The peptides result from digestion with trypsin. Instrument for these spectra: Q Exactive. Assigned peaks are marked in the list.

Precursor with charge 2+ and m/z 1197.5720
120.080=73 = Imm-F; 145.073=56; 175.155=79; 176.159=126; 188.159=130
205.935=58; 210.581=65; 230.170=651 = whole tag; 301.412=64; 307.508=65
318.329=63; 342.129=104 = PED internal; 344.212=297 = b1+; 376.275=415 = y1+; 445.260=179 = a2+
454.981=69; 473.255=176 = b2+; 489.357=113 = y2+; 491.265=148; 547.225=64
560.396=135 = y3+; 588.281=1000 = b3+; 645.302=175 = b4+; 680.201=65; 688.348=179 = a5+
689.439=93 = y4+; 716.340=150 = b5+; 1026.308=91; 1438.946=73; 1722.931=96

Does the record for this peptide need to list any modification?
Yes. Mods: a TMT 6/10/11-plex tag on the N-terminus, deamidation on N3 and a TMT 6/10/11-plex tag on K17.

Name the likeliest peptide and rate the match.
[+229.1629]-NEN[+0.9840]GAPEDEENFEEAIK[+229.1629]
Certainty: 99%

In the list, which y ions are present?
y1, y2, y3 and y4.

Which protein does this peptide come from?
NEDD8-activating enzyme E1 regulatory subunit (NAE1, Q13564), residues 254 to 270.

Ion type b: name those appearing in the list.
b1, b2, b3, b4 and b5.

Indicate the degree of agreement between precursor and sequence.
The mass error is +0.8 ppm, as the calculated m/z is 1197.5711.